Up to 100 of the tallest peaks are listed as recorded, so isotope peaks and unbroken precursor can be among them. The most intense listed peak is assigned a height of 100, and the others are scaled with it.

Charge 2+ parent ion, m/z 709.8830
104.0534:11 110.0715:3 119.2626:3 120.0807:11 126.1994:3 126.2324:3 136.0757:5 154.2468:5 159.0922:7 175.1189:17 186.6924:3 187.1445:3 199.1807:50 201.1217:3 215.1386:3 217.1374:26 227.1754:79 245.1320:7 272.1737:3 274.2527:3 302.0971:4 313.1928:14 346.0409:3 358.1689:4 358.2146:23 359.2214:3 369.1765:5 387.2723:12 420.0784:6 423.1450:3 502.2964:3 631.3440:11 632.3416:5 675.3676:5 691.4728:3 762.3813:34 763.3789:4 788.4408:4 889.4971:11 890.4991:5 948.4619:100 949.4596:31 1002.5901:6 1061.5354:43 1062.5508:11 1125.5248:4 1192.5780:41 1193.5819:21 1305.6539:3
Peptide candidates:
#1 ILMIWMEDLVR [near certain, 99%]
Mods: none
Chemical formula: C65H107N15O16S2
Measured neutral mass: 1417.751 Da
Residues whose order the peaks leave open: L9-V10
Identified fragments: 104.0534 = imm M | 159.0922 = imm W | 175.1189 = y1 | 199.1807 = a2 | 217.1374 = int. LM-CO | 227.1754 = b2 | 245.1320 = int. LM | 358.2146 = b3 | 359.2214 = b3 isotope | 387.2723 = y3 | 502.2964 = y4 | 631.3440 = y5 | 632.3416 = y5 isotope | 762.3813 = y6 | 763.3789 = y6 isotope | 948.4619 = y7 | 949.4596 = y7 isotope | 1061.5354 = y8 | 1192.5780 = y9 | 1193.5819 = y9 isotope | 1305.6539 = y10

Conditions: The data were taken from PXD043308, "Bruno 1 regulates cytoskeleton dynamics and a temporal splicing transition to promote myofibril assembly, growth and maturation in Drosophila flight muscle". The origin of the sample is Drosophila melanogaster. The sample: material: flight muscle. Proteolytic enzyme: trypsin. Acquisition: HCD on Q Exactive HF.